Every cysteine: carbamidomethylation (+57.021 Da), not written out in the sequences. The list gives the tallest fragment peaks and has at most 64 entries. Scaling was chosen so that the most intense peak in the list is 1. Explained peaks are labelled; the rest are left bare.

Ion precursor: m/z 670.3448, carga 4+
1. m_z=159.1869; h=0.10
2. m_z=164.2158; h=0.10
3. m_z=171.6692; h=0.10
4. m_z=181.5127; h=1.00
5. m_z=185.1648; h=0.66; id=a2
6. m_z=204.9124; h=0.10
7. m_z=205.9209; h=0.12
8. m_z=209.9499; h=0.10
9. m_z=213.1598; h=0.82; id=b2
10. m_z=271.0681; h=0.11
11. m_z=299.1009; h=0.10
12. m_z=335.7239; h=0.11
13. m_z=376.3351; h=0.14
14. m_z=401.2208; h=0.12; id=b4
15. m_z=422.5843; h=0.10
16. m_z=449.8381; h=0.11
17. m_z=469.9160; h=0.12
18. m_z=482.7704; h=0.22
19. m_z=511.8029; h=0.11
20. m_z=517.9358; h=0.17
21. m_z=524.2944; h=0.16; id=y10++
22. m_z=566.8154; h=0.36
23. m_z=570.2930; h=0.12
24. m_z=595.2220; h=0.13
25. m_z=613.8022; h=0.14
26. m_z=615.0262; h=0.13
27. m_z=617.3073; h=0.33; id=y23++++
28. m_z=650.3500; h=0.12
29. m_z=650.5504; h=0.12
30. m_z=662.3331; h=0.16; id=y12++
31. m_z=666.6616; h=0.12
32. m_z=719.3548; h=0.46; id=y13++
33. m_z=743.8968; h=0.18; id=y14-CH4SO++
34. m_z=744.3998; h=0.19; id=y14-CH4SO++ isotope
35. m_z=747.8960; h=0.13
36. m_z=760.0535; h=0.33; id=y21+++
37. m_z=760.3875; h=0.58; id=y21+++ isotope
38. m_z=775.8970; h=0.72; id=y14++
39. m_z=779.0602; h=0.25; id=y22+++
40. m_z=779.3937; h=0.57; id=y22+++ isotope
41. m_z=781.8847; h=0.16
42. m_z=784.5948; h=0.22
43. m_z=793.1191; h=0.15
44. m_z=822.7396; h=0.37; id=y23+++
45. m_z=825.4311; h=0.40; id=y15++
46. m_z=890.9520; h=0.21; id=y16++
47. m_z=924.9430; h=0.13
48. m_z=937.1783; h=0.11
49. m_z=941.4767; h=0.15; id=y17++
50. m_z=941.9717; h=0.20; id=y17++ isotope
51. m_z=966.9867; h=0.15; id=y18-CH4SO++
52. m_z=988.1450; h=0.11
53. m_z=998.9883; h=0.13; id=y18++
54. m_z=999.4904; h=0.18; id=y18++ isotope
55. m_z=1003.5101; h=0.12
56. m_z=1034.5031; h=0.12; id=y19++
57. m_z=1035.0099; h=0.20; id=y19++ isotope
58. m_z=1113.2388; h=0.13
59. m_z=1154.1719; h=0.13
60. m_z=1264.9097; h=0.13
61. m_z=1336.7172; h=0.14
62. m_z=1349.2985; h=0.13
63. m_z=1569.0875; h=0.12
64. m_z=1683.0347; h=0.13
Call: VLMGPLADTMVLNEM(ox)PRPATHAAAR 0.99
Mods: oxidation on M15
Elemental formula: C114H192N34O34S3
Theoretical neutral mass: 2677.3502 Da
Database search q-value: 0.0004
Neutral mass: 2677.350 Da
Order not fixed by the main ion series: V1-L2, P5-L6, E14-M15, P16-R25

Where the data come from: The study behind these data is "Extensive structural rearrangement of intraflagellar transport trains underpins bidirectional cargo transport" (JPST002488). The sample comes from Chlamydomonas reinhardtii. Conditions of this sample: strain: CC-4422 (dhc1b-3, mt+); genotype: dhc1b-3 temperature-sensitive dynein-2 heavy chain mutant; material: cilia; treatment: 34 °C for 10 hours, in situ DSSO cross-linking; medium: Tris-acetate-phosphate (TAP); extract: DSSO cross-linked peptides, size exclusion chromatography fraction; fraction: SEC A4. Cleaved with trypsin. Which instrument? Orbitrap Eclipse.